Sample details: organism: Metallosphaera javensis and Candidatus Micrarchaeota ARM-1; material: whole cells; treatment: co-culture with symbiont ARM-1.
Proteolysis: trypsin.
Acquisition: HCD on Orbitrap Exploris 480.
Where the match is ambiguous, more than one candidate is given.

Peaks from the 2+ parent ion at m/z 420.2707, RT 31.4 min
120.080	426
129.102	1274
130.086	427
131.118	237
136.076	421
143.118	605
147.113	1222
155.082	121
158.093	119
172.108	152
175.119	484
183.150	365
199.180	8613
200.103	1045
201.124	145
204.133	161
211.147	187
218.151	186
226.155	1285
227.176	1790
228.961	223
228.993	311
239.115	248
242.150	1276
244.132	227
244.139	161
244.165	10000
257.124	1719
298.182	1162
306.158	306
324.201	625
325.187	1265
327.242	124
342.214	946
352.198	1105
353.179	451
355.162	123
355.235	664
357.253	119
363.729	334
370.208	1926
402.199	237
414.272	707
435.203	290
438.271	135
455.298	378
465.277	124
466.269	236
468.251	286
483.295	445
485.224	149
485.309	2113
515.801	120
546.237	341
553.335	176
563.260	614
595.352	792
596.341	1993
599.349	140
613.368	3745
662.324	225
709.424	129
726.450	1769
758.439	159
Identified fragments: 147.113 (y1+ +K), 244.165 (y2+ +P), 357.253 (y3+ +I), 414.272 (y4+ +G), 485.309 (y5+ +A), 613.368 (y6+ +Q), 726.450 (y7+ +L), 363.729 (y7++), 227.176 (b2+ +LL), 355.235 (b3+ +Q), 483.295 (b5+ +AG), 129.102 (y1-H2O+), 130.086 (y1-NH3+), 226.155 (y2-H2O+), 596.341 (y6-NH3+), 709.424 (y7-NH3+), 466.269 (b5-NH3+), 199.180 (a2+), 327.242 (a3+), 455.298 (a5+), 172.108 (int(QA-CO)), 200.103 (int(QA)), 242.150 (int(LQ)), 257.124 (int(QAG)), 370.208 (int(LQAG))
Potential peptides:
1. LLQAGIPK	99%
Modified residues: none
Chemical formula: C39H70N10O10
Mass error: -0.9 ppm
Explained intensity: 75%
Cleavages seen: 7 of 7
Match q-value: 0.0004
Measured neutral mass: 838.527 Da
Order not fixed by the main ion series: none